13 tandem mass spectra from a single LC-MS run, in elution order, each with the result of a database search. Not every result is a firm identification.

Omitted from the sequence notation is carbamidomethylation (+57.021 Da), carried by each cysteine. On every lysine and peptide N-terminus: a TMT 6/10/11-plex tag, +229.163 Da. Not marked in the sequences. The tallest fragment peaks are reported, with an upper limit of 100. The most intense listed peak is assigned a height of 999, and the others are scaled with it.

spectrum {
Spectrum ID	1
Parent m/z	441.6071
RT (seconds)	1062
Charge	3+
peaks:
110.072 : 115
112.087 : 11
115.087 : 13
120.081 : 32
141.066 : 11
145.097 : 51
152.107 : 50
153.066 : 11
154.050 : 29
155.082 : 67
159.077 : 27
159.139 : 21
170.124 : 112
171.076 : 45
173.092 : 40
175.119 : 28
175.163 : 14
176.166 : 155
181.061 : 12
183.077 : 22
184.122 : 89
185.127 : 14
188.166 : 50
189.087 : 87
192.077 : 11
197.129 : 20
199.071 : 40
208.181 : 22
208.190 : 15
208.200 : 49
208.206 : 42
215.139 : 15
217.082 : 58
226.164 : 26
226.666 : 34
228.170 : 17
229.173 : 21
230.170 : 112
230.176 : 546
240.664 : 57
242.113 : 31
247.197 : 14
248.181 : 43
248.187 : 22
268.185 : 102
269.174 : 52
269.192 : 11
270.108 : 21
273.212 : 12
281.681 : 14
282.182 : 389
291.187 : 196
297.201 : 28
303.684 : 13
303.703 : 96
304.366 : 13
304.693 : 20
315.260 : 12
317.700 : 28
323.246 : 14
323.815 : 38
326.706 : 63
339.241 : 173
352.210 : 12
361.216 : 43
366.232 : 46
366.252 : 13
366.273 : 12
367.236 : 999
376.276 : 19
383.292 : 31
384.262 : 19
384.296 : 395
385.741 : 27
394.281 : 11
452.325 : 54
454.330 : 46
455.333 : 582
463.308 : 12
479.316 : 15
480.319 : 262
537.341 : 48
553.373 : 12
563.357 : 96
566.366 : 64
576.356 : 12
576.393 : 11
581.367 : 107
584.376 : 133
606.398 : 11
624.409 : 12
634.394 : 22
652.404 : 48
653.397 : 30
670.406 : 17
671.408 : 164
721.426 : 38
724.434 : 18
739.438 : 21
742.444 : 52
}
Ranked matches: unknown
Precursor neutral mass: 1321.799 Da

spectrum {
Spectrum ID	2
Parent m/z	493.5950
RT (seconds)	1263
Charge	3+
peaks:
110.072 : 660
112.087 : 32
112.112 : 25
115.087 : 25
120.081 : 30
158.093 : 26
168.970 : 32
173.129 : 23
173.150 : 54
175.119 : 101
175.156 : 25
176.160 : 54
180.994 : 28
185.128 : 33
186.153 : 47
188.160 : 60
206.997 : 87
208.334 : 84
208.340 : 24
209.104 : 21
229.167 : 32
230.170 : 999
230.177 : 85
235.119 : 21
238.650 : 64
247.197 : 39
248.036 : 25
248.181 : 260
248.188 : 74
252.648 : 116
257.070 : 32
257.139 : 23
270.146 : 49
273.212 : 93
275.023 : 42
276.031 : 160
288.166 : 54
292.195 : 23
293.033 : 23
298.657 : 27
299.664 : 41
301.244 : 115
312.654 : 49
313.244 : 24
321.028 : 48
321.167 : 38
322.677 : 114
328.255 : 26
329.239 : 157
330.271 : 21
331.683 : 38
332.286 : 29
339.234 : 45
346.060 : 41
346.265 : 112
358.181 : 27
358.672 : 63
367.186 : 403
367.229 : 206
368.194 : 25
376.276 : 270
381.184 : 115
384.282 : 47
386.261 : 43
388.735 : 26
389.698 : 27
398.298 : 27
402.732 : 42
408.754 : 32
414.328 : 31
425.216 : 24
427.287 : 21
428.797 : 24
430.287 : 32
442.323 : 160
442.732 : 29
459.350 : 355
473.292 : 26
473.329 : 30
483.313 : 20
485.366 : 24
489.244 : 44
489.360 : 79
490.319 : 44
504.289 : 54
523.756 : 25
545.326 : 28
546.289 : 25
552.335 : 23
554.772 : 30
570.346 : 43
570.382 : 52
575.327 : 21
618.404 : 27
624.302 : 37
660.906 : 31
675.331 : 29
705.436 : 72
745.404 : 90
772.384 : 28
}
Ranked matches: no confident match
Precursor neutral mass: 1477.763 Da

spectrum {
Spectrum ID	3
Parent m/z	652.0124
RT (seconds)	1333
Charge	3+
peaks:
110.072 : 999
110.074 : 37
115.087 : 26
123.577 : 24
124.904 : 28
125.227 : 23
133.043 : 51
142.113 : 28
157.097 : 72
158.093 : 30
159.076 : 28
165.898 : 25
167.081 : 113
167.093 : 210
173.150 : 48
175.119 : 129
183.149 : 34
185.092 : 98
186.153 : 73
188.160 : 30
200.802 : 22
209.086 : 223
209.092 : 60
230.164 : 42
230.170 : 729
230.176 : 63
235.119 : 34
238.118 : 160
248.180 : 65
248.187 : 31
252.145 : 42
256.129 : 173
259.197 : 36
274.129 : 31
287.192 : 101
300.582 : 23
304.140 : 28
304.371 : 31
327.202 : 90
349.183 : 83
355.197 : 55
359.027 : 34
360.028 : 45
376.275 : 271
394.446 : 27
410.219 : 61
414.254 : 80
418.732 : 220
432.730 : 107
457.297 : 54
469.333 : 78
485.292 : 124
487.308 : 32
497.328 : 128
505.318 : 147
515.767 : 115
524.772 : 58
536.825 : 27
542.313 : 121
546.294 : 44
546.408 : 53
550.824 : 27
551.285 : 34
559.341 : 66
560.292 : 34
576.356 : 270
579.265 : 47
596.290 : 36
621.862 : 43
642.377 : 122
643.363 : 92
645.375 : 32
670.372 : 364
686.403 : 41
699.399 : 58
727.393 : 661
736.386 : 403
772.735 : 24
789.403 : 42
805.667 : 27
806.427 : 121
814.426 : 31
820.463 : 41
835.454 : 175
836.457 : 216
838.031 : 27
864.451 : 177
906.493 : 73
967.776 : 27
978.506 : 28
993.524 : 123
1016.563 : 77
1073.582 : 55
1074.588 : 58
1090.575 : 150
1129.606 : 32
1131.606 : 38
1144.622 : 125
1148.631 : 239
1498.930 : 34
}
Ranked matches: unidentified
Precursor neutral mass: 1953.015 Da

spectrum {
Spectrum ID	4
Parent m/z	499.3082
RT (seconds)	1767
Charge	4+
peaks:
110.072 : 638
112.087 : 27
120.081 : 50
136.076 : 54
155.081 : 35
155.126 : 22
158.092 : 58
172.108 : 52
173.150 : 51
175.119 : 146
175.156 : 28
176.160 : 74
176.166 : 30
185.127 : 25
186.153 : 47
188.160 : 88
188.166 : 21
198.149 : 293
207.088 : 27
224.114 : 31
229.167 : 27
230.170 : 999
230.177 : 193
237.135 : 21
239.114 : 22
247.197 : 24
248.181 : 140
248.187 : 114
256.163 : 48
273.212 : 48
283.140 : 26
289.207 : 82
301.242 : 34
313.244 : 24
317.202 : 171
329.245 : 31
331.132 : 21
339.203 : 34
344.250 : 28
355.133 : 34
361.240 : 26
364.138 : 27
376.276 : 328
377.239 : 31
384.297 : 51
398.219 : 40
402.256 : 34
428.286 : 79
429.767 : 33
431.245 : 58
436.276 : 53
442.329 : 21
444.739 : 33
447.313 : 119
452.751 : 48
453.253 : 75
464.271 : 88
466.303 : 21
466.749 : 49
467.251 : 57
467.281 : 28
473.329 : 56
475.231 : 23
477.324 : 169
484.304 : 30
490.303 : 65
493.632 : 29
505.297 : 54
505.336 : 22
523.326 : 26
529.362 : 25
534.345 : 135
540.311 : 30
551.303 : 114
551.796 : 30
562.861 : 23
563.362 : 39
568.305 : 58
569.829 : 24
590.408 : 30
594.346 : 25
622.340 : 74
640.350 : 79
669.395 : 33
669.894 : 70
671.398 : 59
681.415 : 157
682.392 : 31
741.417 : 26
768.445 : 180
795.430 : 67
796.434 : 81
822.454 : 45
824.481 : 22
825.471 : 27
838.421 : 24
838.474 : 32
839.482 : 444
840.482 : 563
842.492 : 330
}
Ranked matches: unknown
Precursor neutral mass: 1993.204 Da

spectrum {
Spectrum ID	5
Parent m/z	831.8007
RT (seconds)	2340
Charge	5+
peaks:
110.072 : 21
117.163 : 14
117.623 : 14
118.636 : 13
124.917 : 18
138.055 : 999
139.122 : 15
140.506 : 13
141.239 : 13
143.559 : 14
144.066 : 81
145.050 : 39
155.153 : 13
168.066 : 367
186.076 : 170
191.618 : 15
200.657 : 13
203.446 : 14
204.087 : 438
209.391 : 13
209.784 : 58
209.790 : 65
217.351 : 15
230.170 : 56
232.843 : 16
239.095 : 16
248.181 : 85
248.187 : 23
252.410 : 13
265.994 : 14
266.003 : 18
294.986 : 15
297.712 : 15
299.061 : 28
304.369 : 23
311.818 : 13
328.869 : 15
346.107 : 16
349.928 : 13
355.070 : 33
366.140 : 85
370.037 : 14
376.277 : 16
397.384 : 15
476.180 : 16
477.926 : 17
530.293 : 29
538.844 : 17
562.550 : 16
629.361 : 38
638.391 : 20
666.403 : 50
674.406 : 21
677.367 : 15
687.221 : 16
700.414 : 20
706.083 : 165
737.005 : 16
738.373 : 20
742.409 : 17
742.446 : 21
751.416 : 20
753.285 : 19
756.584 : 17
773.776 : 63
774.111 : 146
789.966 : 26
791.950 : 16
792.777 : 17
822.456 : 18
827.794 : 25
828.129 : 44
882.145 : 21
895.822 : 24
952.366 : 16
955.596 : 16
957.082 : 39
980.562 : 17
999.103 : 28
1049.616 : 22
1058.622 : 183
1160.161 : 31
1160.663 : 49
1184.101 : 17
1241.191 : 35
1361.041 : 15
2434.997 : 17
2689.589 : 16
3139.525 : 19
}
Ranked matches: unknown
Precursor neutral mass: 4153.967 Da

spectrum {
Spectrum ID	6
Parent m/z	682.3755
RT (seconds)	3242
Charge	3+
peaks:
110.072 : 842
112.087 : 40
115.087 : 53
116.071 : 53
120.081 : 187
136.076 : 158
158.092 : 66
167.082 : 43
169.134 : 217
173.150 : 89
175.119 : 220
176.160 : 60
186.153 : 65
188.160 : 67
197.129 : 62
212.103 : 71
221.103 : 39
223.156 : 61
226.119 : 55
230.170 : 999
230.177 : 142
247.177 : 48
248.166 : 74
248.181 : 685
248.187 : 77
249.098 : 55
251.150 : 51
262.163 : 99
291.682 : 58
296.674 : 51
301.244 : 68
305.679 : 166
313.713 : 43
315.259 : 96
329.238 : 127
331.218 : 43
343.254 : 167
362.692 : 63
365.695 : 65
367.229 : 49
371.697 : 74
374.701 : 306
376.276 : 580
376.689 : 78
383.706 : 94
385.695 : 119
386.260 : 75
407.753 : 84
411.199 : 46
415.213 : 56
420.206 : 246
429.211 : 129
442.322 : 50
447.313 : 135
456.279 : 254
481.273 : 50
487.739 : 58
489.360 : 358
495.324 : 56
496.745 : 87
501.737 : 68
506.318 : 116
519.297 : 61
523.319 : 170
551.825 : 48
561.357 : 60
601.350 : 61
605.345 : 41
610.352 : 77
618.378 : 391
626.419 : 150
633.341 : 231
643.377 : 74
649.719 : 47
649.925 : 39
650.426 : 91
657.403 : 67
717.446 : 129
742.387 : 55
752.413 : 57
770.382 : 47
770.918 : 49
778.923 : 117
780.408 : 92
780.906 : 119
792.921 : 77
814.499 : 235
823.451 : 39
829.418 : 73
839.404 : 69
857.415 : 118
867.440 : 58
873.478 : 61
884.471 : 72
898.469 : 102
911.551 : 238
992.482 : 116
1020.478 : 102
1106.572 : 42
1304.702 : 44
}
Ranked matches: none found
Precursor neutral mass: 2044.105 Da

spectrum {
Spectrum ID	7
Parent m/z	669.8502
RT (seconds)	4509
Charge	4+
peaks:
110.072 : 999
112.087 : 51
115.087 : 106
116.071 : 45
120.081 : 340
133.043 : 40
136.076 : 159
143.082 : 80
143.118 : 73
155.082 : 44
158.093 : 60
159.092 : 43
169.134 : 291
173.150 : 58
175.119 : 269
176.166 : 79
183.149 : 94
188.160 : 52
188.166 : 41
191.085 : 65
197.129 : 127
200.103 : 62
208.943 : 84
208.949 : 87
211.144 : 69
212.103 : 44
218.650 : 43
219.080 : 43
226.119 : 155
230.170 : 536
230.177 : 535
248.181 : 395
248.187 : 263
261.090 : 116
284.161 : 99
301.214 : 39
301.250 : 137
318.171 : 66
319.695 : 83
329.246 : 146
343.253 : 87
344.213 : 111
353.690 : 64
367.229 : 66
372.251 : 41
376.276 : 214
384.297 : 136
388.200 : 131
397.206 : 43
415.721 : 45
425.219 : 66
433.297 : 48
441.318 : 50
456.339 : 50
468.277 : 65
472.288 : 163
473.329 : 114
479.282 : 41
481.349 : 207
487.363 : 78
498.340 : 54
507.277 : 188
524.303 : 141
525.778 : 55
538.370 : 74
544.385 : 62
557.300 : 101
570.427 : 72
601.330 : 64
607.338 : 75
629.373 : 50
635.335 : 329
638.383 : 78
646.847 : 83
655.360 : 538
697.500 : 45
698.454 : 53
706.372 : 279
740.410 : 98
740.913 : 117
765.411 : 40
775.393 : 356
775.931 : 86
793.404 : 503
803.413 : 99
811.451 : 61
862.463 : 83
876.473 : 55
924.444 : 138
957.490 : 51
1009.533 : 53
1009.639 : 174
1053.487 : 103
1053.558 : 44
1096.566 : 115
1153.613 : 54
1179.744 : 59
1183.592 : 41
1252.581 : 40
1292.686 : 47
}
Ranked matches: no confident match
Precursor neutral mass: 2675.372 Da

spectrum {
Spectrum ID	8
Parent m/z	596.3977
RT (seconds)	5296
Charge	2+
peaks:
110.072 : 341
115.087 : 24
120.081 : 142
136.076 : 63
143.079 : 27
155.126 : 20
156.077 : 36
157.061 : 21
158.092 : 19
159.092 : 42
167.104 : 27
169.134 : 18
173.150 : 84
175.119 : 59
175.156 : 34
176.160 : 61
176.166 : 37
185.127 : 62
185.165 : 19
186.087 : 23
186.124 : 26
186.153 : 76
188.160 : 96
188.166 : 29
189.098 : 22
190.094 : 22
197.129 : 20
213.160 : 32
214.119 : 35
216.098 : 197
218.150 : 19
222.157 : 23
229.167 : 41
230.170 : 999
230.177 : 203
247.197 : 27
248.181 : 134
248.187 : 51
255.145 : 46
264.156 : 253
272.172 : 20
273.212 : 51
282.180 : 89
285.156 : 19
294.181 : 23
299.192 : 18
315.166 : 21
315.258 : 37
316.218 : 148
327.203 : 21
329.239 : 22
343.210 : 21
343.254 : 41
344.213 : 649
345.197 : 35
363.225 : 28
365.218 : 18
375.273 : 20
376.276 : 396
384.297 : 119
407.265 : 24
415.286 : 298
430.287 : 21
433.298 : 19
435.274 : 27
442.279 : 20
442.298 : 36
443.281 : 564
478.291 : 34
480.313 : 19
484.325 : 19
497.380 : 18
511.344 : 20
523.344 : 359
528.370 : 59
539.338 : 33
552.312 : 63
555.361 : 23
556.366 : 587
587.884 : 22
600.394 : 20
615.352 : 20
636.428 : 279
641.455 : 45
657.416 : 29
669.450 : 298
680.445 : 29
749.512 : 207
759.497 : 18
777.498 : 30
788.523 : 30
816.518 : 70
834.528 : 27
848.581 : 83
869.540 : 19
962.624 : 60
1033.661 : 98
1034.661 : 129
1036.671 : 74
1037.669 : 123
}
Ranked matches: unassigned
Precursor neutral mass: 1190.781 Da

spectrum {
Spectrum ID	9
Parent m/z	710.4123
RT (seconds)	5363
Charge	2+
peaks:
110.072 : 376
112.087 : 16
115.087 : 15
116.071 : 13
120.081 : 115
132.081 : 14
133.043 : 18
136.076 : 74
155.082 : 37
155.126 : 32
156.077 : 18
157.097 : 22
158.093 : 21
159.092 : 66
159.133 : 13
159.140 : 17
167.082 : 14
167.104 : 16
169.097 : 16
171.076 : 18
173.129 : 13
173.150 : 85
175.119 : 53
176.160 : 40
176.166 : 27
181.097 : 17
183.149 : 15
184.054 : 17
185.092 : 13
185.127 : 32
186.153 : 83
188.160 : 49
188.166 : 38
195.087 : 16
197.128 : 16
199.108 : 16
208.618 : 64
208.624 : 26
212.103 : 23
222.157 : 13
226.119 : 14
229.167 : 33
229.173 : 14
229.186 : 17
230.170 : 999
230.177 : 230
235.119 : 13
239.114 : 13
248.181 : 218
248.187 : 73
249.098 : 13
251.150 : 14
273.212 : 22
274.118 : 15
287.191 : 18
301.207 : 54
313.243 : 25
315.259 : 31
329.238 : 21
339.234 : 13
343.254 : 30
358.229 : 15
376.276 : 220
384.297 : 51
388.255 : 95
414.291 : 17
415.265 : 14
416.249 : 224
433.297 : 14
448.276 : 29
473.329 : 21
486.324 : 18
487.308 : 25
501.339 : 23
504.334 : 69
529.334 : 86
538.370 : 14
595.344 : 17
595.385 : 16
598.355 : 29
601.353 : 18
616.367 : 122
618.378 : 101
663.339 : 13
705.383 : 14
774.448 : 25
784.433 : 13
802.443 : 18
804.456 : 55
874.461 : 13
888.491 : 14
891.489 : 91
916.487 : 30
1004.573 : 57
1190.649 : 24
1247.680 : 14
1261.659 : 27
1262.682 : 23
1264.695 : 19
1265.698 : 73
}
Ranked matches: unassigned
Precursor neutral mass: 1418.810 Da

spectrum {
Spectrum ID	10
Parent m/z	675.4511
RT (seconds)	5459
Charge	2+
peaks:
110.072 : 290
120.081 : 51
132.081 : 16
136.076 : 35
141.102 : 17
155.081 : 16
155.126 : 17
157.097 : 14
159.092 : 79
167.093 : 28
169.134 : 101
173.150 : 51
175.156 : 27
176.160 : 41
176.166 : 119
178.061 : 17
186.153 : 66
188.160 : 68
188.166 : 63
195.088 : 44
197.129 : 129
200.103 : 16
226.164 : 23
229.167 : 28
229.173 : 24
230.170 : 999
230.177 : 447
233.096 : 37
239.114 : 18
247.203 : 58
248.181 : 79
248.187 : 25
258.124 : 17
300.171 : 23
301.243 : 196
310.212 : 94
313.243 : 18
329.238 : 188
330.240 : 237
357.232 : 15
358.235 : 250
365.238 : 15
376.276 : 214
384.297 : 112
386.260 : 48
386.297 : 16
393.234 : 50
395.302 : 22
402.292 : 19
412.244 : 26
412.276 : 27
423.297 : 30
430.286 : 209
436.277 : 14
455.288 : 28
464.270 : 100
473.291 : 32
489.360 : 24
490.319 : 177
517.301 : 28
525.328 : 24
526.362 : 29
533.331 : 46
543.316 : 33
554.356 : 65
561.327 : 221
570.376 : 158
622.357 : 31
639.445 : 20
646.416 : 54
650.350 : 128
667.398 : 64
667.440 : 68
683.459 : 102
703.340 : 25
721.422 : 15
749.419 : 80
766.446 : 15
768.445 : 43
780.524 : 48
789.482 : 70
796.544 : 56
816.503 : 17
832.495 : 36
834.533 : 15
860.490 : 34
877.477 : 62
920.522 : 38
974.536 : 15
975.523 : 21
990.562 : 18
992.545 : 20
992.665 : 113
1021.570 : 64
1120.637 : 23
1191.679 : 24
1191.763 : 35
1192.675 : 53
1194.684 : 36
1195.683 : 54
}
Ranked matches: unassigned
Precursor neutral mass: 1348.888 Da

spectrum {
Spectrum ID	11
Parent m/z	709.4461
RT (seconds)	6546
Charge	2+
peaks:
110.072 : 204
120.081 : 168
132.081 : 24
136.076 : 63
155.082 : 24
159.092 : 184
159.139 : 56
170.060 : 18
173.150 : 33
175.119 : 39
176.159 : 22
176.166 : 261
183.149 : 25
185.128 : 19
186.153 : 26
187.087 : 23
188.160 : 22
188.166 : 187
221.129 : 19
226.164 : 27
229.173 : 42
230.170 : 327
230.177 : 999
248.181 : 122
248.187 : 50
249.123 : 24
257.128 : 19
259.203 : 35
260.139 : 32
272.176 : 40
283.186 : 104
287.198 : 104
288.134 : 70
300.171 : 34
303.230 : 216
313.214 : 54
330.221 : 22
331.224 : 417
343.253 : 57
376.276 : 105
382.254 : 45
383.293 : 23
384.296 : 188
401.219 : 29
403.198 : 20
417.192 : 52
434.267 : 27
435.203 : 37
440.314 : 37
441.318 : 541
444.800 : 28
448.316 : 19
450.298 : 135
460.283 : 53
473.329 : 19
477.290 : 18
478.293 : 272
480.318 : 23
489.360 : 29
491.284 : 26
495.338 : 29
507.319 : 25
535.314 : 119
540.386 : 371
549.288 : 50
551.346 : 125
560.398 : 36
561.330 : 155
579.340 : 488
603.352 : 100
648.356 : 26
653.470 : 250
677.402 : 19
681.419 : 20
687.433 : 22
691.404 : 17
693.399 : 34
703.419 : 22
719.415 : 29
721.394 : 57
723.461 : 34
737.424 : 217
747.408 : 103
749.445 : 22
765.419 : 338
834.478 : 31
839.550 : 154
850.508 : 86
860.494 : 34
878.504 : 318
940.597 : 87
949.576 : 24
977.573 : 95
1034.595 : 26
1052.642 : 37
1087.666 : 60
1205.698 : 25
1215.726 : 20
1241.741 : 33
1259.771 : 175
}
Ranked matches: unidentified
Precursor neutral mass: 1416.878 Da

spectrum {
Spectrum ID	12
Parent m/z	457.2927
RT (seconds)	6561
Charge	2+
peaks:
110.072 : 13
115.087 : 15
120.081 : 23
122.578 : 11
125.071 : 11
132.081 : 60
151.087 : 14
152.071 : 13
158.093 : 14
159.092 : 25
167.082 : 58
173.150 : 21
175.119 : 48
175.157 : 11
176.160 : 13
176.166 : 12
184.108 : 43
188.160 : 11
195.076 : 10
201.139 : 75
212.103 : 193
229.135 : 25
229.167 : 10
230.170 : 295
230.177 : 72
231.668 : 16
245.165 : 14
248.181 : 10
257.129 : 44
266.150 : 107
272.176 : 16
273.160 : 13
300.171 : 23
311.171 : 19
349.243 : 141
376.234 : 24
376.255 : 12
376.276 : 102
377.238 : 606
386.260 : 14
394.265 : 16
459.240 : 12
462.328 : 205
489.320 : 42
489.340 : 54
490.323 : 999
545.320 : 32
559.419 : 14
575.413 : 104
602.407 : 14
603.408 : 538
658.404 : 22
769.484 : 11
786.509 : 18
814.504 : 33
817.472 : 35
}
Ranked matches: no reliable match
Precursor neutral mass: 912.571 Da

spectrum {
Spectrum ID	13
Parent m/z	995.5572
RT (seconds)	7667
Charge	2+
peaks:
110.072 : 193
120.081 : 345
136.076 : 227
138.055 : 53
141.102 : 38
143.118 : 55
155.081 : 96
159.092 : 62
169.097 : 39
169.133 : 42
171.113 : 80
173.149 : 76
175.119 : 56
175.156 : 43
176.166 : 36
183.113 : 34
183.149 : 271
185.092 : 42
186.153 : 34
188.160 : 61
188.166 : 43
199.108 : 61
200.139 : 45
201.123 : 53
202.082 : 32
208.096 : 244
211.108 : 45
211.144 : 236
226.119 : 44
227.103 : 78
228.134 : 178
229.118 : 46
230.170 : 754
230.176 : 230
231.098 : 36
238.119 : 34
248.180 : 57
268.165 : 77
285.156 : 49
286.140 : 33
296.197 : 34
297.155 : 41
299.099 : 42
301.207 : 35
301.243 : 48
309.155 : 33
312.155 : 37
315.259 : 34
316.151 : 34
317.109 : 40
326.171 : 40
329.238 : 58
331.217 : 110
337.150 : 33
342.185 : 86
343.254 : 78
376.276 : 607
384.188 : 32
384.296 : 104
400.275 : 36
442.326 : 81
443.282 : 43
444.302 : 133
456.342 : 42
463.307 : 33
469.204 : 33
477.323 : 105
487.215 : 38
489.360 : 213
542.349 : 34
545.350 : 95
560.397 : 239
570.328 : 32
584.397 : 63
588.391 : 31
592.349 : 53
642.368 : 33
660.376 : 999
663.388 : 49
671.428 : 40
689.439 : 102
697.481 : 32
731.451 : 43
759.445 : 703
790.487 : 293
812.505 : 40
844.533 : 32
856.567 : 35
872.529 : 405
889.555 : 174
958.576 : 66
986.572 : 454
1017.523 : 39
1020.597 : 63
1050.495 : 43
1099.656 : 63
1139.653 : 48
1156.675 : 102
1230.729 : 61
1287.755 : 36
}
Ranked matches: no peptide assigned
Precursor neutral mass: 1989.100 Da

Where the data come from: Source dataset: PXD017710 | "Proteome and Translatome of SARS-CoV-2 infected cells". In terms of species, the sample is from Homo sapiens. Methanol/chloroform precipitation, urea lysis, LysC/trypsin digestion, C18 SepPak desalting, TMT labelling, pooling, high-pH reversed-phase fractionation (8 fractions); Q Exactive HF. Experimental condition: run type: fraction series; material: cells; fraction: 8. The sample was digested using trypsin. For these measurements the instrument was Q Exactive HF and fragmentation was done by HCD.